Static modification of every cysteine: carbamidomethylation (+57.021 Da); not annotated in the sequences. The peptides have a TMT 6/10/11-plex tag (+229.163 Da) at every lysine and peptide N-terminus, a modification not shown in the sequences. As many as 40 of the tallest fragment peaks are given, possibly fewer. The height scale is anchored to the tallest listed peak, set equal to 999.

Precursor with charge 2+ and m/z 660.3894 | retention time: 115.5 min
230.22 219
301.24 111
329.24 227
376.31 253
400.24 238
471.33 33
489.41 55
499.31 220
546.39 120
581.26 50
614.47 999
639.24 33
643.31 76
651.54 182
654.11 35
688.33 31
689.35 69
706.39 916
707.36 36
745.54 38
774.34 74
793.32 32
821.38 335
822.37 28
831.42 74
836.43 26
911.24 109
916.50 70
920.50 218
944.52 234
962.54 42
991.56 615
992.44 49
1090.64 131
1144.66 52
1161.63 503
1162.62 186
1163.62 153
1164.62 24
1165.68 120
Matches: {"VAVDCGIK": 0.99}
PTMs: only the fixed ones | Formula: C52[13C]8H104N12[15N]2O16S | Calculated mass: 1318.7685 Da | Backbone bonds with an ion: 7 of 7 | Protein: Carbamoyl-phosphate synthase [ammonia], mitochondrial (Cps1, P07756) | Location: 221-228 | Taxon: Rattus norvegicus | Observed mass: 1318.764 Da | Specificity: one end was not made by the enzyme
Ion assignments: y1+ 376.31 | y2+ 489.41 | y3+ 546.39 | y4+ 706.39 | y5+ 821.38 | y6+ 920.50 | y7+ 991.56 | b1+ 329.24 | b2+ 400.24 | b3+ 499.31 | b4+ 614.47 | b5+ 774.34 | b6+ 831.42 | b7+ 944.52 | y4-H2O+ 688.33 | y4-NH3+ 689.35 | a1+ 301.24 | a7+ 916.50 | precursor-H2O++ 651.54 | y4+ iso1 707.36 | y5+ iso1 822.37 | y7+ iso1 992.44

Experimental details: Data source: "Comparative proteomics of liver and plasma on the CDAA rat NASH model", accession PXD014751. This one is from Rattus norvegicus. The sample: strain: Han Wistar (RjHan:WI); time: 12 weeks on diet; diet: CDAA and CSAA animals mixed in one TMT plex. The peptides result from digestion with trypsin. Note that the data were acquired on Orbitrap Fusion Lumos with CID fragmentation. Fragment tolerance: 0.5 m/z.